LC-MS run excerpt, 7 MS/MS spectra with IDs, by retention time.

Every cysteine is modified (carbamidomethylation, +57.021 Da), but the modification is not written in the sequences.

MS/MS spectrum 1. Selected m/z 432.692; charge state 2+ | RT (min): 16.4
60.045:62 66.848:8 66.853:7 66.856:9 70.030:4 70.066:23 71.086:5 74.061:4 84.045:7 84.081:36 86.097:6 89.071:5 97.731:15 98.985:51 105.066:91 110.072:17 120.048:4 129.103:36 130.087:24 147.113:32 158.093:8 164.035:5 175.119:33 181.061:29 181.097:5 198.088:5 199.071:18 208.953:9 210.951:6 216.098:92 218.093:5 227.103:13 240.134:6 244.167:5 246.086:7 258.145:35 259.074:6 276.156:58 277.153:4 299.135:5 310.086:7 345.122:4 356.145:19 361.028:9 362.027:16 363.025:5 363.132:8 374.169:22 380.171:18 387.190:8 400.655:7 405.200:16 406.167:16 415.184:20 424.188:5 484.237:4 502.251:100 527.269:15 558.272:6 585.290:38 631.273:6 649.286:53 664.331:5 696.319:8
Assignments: a1 at 60.045, Imm-P at 70.066, Imm-E-18 at 84.045, Imm-K-17 at 84.081, y1-18 at 129.103, y1-17 at 130.087, y1 at 147.113, b2-18 at 198.088, b2-17 at 199.071, b2 at 216.098, internal PE at 227.103, y2-18 at 258.145, y2 at 276.156, b3-64 at 299.135, b3-18 at 345.122, internal PEE at 356.145, b3 at 363.132, y6-18^2 at 380.171, y3-18 at 387.190, y3 at 405.200, y4-18 at 484.237, y4 at 502.251, y5-64 at 585.290, y5-18 at 631.273, y5 at 649.286
Best match: SQM[Oxidation]PEEK
Match probability: 99%
Elemental formula: C34H57N9O15S
Backbone bonds with an ion: 5 of 6
Organism: Mus musculus

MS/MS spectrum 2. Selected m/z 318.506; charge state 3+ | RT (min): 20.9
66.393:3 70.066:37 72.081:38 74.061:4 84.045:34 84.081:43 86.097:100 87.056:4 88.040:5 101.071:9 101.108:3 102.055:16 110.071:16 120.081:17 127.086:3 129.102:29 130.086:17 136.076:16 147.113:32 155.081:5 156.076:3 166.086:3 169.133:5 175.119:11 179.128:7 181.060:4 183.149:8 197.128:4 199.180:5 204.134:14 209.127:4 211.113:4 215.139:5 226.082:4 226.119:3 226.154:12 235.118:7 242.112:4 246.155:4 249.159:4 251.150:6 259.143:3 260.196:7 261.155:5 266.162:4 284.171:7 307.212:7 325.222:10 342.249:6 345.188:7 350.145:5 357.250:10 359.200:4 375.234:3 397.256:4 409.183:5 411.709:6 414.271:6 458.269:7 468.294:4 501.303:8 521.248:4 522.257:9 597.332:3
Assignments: y1^2 at 74.061, Imm-E-18 at 84.045, Imm-K-17 at 84.081, Imm-L/I at 86.097, Imm-N at 87.056, Imm-K at 101.108, Imm-E at 102.055, Imm-H at 110.071, y1-18 at 129.102, y1-17 at 130.086, y1 at 147.113, a2 at 215.139, y2-18 at 266.162, y2 at 284.171, y3 at 397.256, y7-18^2 at 411.709, y4 at 468.294, y5 at 597.332
Best match: LENEALHK
Match probability: 98%
Elemental formula: C41H68N12O14
Backbone bonds with an ion: 5 of 7
Organism: Mus musculus
Probable second peptide in the scan: KPVQSGPLK/3 at m/z 318.53, with b2 at 226.154, y2 at 260.196, b3 at 325.222, y3 at 357.250, y4 at 414.271, y5 at 501.303

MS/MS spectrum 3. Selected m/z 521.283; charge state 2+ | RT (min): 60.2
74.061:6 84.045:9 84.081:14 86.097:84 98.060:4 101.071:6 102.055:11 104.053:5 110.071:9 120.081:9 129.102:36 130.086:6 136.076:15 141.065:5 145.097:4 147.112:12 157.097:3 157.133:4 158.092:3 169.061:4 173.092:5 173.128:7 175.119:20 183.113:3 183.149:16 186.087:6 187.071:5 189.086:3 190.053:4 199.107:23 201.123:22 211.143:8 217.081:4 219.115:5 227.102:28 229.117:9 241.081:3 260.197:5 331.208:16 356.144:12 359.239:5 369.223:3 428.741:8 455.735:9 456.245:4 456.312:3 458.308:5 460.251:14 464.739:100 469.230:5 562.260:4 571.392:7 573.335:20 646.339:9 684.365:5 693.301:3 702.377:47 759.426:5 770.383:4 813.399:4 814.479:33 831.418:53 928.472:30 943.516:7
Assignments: Imm-E-18 at 84.045, Imm-L/I at 86.097, Imm-E at 102.055, internal GV-28 at 129.102, internal GV at 157.097, y1-17 at 158.092, internal EG-18 at 169.061, y1 at 175.119, a2 at 183.149, internal EG at 187.071, internal PE-28 at 199.107, b2 at 211.143, internal PE at 227.102, y3 at 331.208, internal PEE at 356.144, y8-18^2 at 455.735, y4 at 460.251, y8^2 at 464.739, b4 at 469.230, y5 at 573.335, y6-18 at 684.365, y6 at 702.377, y7 at 831.418, y8 at 928.472
Best match: IPEELEGVR
Match probability: 99%
Elemental formula: C45H76N12O16
Backbone bonds with an ion: 7 of 8
Organism: Mus musculus
Probable second peptide in the scan: VEGGELVIAR/2 at m/z 521.80, with b2 at 229.117, y3 at 359.239, y4 at 458.308, y5 at 571.392, y8 at 814.479, y9 at 943.516

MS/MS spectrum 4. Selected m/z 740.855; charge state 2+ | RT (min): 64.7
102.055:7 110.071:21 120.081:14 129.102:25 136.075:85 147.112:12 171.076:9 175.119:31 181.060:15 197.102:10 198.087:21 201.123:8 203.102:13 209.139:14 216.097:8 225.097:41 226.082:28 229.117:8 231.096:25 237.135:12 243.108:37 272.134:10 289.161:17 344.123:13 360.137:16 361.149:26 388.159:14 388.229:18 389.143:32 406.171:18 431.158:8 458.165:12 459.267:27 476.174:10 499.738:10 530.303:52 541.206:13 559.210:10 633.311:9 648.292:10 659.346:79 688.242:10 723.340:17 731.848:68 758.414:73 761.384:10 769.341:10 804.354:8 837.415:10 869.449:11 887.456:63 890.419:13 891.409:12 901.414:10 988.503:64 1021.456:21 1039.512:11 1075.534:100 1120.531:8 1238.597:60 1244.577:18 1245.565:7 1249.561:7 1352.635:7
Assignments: Imm-E at 102.055, Imm-Y at 136.075, y1 at 175.119, internal EV-28 at 201.123, internal TE-28 at 203.102, b2-18 at 225.097, b2-17 at 226.082, internal EV at 229.117, internal TE at 231.096, b2 at 243.108, y2-17 at 272.134, y2 at 289.161, b3-18 at 388.159, y3 at 388.229, b3-17 at 389.143, b3 at 406.171, y4 at 459.267, b4-17 at 476.174, y5 at 530.303, y6 at 659.346, precursor-18^2 at 731.848, y7 at 758.414, b7-18 at 804.354, y8-18 at 869.449, y8 at 887.456, y9 at 988.503, y10 at 1075.534, y11 at 1238.597, y12 at 1352.635
Best match: QNYSTEVEAAVNR
Match probability: 99%
Elemental formula: C61H97N19O24
Backbone bonds with an ion: 12 of 12

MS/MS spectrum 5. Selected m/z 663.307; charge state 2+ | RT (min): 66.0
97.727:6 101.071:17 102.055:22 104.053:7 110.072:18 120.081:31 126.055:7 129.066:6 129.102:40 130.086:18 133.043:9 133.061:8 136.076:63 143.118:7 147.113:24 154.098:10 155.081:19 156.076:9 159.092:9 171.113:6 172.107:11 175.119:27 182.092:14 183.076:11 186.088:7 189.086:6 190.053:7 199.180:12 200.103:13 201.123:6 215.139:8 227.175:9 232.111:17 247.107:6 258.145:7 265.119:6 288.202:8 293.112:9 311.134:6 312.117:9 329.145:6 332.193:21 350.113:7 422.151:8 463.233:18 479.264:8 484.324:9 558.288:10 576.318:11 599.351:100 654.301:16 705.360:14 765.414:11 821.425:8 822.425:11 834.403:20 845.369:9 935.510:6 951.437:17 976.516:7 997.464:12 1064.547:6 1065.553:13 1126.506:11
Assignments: a1 at 101.071, Imm-E at 102.055, Imm-M at 104.053, y1-18 at 129.102, y1-17 at 130.086, Imm-Y at 136.076, y1 at 147.113, a2 at 172.107, b2-18 at 182.092, b2-17 at 183.076, b2 at 200.103, y2-17 at 258.145, b3-18 at 311.134, b3-17 at 312.117, b3 at 329.145, y3 at 332.193, y4 at 463.233, y5 at 576.318, precursor-18^2 at 654.301, y6 at 705.360, y7 at 834.403, b7-18 at 845.369, y8 at 997.464, y9 at 1126.506
Best match: QAEYEELMGQK
Match probability: 99%
Elemental formula: C56H88N14O21S
Backbone bonds with an ion: 8 of 10
Organism: Mus musculus

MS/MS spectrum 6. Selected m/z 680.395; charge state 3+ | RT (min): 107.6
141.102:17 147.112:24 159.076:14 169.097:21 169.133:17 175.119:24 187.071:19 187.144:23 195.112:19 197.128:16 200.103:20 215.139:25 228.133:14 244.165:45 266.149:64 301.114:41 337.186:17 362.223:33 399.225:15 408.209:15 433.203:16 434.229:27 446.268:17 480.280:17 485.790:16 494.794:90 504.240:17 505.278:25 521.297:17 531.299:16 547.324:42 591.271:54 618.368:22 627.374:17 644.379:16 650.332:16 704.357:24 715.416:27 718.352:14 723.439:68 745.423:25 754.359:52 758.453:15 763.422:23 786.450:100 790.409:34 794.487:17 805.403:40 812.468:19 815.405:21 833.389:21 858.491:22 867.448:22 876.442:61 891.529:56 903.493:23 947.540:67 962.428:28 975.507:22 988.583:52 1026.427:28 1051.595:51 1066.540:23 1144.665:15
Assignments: a2 at 141.102, y1 at 147.112, b2 at 169.097, y2 at 244.165, internal PAP at 266.149, b4 at 337.186, y7^2 at 362.223, y9^2 at 446.268, internal PPALT at 480.280, y10-18^2 at 485.790, y10^2 at 494.794, b6 at 505.278, internal PPAPLA at 547.324, b8 at 715.416, y7 at 723.439, a9 at 758.453, b9 at 786.450, y9 at 891.529, y10 at 988.583, b12 at 1051.595
Best match: APAPPAPLAPPAPPAPPALTPK
Match probability: 98%
Elemental formula: C98H155N23O24
Backbone bonds with an ion: 10 of 21
Organism: Mus musculus

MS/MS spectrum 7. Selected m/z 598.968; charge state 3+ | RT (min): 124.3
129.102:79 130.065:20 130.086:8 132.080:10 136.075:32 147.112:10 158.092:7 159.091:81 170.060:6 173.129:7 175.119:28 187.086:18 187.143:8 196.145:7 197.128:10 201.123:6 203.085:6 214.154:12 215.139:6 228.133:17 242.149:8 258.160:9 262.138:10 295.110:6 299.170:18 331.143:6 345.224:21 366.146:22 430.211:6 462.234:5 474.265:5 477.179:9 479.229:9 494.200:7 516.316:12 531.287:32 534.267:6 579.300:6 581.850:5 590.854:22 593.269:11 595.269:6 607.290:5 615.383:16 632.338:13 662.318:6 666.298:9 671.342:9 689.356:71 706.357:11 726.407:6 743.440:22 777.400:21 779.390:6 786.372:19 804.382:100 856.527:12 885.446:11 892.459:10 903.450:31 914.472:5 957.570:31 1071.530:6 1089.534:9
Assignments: Imm-Y at 136.075, y1-17 at 158.092, Imm-W at 159.091, y1 at 175.119, internal AM at 203.085, b2 at 228.133, internal MY at 295.110, b3 at 299.170, internal QAM at 331.143, y3 at 345.224, internal AMY at 366.146, b4 at 430.211, y4 at 474.265, internal AMYI at 479.229, y5 at 531.287, b5 at 593.269, y6 at 632.338, y7-18 at 671.342, y7 at 689.356, b6 at 706.357, y8-18 at 786.372, y8 at 804.382, y9-18 at 885.446, y9 at 903.450, y10 at 1089.534
Best match: VQAMYIWVDGTGEGLR
Match probability: 99%
Elemental formula: C80H123N21O24S
Backbone bonds with an ion: 13 of 15
Organism: Mus musculus

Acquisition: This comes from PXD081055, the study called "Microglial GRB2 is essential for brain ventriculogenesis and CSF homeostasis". The biological material was derived from Mus musculus. Experimental condition: material: whole brain; genotype: microglia-specific Grb2 knockout (Cx3cr1-Cre Grb2 fl/fl); health: hydrocephalus. enzyme=trypsin. How were the spectra acquired? On Q Exactive Plus, using HCD.